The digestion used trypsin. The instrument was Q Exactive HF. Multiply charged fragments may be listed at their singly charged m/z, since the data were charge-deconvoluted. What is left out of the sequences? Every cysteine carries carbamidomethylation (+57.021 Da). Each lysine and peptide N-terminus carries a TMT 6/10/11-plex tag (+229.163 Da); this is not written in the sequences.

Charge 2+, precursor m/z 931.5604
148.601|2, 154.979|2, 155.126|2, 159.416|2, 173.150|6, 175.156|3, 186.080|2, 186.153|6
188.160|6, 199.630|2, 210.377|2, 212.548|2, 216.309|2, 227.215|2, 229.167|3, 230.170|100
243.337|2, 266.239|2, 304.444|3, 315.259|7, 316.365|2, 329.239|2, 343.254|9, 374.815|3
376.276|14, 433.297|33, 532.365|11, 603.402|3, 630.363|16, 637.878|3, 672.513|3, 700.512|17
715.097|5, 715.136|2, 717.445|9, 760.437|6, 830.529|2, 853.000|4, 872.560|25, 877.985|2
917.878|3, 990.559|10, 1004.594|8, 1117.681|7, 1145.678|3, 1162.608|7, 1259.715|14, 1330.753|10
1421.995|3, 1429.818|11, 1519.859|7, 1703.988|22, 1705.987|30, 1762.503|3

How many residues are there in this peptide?
Length: 11 residues.

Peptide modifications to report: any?
Modifications to report: none.

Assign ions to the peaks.
376.28 is y_1 +K | 433.30 is y_2 +G | 532.37 is y_3 +V | 603.40 is y_4 +A | 717.45 is y_5 +N | 830.53 is y_6 +L | 990.56 is y_7 +C | 1162.61 is y_9 +GD | 1519.86 is y_10 +K | 760.44 is y_10 2+ | 343.25 is b_1 +I | 700.51 is b_2 +K | 872.56 is b_4 +GD | 1145.68 is b_6 +CL | 1259.72 is b_7 +N | 630.36 is b_7 2+ | 1330.75 is b_8 +A | 1429.82 is b_9 +V | 315.26 is a_1 | 672.51 is a_2 | 1117.68 is a_6 | 230.17 is cleaved tag

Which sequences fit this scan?
IKGDCLNAVGK (confidence 0.99)